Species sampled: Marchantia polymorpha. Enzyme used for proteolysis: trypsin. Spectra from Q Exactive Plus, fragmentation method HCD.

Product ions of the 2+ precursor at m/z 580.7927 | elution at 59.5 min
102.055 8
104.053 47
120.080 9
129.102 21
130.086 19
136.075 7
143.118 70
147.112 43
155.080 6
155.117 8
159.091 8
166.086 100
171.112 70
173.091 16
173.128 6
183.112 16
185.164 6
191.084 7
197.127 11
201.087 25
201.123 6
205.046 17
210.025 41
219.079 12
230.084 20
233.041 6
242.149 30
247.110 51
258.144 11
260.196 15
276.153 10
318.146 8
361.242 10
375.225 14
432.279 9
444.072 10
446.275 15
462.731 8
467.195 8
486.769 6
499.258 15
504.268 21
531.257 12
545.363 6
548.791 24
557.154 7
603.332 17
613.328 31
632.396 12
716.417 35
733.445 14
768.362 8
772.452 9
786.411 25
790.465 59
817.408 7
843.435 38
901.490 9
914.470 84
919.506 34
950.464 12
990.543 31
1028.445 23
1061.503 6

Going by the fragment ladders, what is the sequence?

The precursor, m/z 580.7927 with charge state 2+, has neutral mass 1159.571 Da.

The y ladder begins at 19.018 (water plus a proton) and is read from the C-terminus:
y1 147.112: +128.094 = K
y2 260.196: +113.084 = L/I
y3 446.275: +186.079 = W
y? 786.411: +340.136 = unidentified residues
y? 843.435: +57.024 = G
y? 914.470: +71.035 = A
y? 1061.503: +147.033 = M(+15.99)
Final y -> MH+: 99.08 = V

Reading the b ions from the N-terminus, with a proton (1.007) as the start:
b2 247.110: +246.103 = possibly M(+15.99) + V (order not shown)
b3 318.146: +71.036 = A

Putting the steps together: VM[Oxidation]AG(340.136 Da)WLK. This is not a full sequence. Each L may be isoleucine.

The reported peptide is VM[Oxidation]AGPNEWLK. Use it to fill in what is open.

340.136 Da is PNE, whose residues add up to 340.138.
The whole peptide comes to 1159.570 Da, against 1159.571 measured.

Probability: 99%
Peaks accounted for: 102.055 is imm. E | 104.053 is imm. M | 129.102 is y1-H2O | 130.086 is y1-NH3 | 147.112 is y1 | 159.091 is imm. W | 183.112 is b2-CH4SO | 247.110 is b2 | 260.196 is y2 | 318.146 is b3 | 446.275 is y3 | 499.258 is y9-CH4SO 2+ | 531.257 is y9 2+ | 548.791 is p-CH4SO 2+ | 786.411 is y6 | 843.435 is y7 | 914.470 is y8 | 950.464 is b9-CH4SO | 1061.503 is y9
Looks chimeric with: GLAEGTSLATIK, charge 2, m/z 580.83; its peaks: 171.112 is b2 | 242.149 is b3 | 361.242 is y3 | 432.279 is y4 | 545.363 is y5 | 632.396 is y6 | 733.445 is y7 | 790.465 is y8 | 919.506 is y9 | 990.543 is y10